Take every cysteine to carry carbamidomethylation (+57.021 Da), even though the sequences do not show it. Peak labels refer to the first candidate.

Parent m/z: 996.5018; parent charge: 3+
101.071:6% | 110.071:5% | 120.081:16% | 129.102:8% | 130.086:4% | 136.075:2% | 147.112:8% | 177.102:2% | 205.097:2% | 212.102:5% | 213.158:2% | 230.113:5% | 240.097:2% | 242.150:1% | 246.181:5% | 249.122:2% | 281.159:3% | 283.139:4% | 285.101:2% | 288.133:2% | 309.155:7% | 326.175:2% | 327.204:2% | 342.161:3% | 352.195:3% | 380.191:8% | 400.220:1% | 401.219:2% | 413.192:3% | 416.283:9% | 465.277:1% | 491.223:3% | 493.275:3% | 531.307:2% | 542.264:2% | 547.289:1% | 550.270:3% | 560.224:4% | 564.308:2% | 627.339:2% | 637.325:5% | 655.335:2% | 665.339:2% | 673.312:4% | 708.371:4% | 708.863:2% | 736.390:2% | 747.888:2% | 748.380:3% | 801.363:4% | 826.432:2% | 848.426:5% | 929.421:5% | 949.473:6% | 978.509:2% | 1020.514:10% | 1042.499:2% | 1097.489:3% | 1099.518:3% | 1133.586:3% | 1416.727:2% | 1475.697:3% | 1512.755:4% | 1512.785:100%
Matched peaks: y_1 +K = 147.112, y_2 +V = 246.181, y_4 +GI = 416.283, y_5 +D = 531.307, y_8 +STE = 848.426, y_9 +T = 949.473, y_10 +A = 1020.514, y_11 +L = 1133.586, y_14^2+ +PNA = 708.371, y_15 +P = 1512.785, b_3 +FQH = 413.192, b_4 +M(ox) = 560.224, b_5 +I = 673.312, b_6 +Q = 801.363, b_7 +Q = 929.421, b_8 +L = 1042.499, b_9 +G = 1099.518, b_9^2+ = 550.270, b_12 +FTQ = 1475.697, y_1-H2O = 129.102, y_1-NH3 = 130.086, y_15-H2O^2+ = 747.888, y_15-NH3^2+ = 748.380, b_8-CH4SO = 978.509, GF-CO internal = 177.102, GF internal = 205.097, PN internal = 212.102, IV internal = 213.158, TQ internal = 230.113, IQ internal = 242.150, FT internal = 249.122, PNA internal = 283.139, HM(ox) internal = 285.101, PPN internal = 309.155, PPNA internal = 380.191, PPNAL internal = 493.275, PPNALA internal = 564.308, immonium Q = 101.071, immonium H = 110.071, immonium F = 120.081
First choice: FQHM(ox)IQQLGFTQPPNALATSTEDGIVK
Posterior probability: 99%
PTMs: oxidation on M4
Matched intensity: 83%
Backbone bonds with an ion: 17 of 26
Order not fixed by the main ion series: F1-H3, F10-Q12, P14-A16, S20-E22, G24-I25

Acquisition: The enzyme used for digestion was trypsin. Instrument of acquisition: Q Exactive. The peak lists were processed by MaxQuant, which moves fragments of known charge to their 1+ m/z.